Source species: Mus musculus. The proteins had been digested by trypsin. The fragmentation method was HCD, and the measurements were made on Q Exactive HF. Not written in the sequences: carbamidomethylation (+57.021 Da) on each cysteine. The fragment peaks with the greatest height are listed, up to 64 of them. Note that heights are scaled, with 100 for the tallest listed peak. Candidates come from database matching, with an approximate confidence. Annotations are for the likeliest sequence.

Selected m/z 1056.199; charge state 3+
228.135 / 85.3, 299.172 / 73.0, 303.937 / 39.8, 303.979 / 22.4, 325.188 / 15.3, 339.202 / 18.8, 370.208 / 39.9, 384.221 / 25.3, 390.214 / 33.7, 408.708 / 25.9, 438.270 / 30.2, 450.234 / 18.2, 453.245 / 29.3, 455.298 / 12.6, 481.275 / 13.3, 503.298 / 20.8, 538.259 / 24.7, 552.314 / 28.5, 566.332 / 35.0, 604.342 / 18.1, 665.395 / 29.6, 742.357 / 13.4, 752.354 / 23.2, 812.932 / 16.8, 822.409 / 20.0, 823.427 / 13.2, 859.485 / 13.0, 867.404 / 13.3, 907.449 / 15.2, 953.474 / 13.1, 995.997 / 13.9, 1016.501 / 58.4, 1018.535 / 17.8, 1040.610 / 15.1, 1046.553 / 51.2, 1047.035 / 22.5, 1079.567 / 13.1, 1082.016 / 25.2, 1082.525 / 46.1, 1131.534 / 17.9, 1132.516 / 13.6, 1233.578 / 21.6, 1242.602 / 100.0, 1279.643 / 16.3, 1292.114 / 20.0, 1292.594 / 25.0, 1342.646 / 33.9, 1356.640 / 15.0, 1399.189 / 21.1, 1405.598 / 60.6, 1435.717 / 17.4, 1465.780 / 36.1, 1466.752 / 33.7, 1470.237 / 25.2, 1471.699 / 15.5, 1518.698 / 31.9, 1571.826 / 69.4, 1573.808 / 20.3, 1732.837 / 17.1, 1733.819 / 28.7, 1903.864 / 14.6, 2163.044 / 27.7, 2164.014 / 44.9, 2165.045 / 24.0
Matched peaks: [(228.14, "b2"), (299.17, "b3"), (370.21, "b4"), (384.22, "internal QAAL"), (390.21, "y3"), (503.30, "y4"), (566.33, "b6-H2O"), (604.34, "y5"), (665.40, "b7-H2O"), (822.41, "y7"), (1016.50, "y9"), (1018.54, "b19^2"), (1082.02, "y19^2"), (1082.53, "y19^2 iso1"), (1131.53, "y10"), (1233.58, "y22-H2O^2"), (1242.60, "y22^2"), (1292.11, "y23^2"), (1342.65, "y24^2"), (1399.19, "y25^2"), (1405.60, "y12"), (1470.24, "y27^2"), (1518.70, "y13"), (1732.84, "y15"), (2163.04, "y19")]
First choice: VQAALTVPSHPYGITLLNCDGHSMTLGWK
Reliability: 99%
Modifications: only the fixed ones
Elemental formula: C141H220N38O41S2
Bonds covered: 16 of 28
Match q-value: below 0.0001
Species: Mus musculus
Observed mass: 3165.575 Da